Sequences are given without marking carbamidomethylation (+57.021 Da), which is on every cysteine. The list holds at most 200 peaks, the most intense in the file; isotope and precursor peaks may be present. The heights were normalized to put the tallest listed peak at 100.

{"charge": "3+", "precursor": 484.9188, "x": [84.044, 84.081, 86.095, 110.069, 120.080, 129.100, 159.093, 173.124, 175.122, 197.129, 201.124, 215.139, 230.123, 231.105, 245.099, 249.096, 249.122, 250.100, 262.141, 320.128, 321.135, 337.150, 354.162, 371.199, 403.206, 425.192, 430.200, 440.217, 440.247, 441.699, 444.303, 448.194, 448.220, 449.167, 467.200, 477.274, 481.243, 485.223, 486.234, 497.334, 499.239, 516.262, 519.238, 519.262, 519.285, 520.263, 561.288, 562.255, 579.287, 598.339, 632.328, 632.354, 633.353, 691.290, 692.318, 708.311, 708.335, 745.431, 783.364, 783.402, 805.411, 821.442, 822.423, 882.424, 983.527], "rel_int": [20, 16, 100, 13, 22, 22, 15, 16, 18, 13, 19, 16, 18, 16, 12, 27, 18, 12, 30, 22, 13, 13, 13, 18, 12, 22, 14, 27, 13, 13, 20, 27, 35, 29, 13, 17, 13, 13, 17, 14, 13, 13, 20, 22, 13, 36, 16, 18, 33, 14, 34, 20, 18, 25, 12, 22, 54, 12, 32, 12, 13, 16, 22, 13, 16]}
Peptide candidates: {"QHAEIEILAWDK": "confident"}
Molecular formula: C66H101N17O20
Error: -4.3 ppm
Share of listed intensity explained: 37%
Cleavages seen: 6 of 11
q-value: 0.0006
Organism: Homo sapiens
Order not fixed by the main ion series: Q1-I5, D11-K12
Peak assignments:
E-H2O immonium	84.044
K-NH3 immonium	84.081
L/I immonium	86.095
H immonium	110.069
W immonium	159.093
b2-NH3	249.096
y2	262.141
b4-H2O	448.194
y3	448.220
int LAWD	486.234
y4	519.262
b5-H2O	561.288
b5-NH3	562.255
b5	579.287
y5	632.328
b6	708.335
y6	745.431

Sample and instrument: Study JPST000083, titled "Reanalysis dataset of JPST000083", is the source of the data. organism=Homo sapiens. Experimental condition: strain: 414C2 induced pluripotent stem cell line; material: cells. Protein cleavage by trypsin. The instrument used was TripleTOF 5600.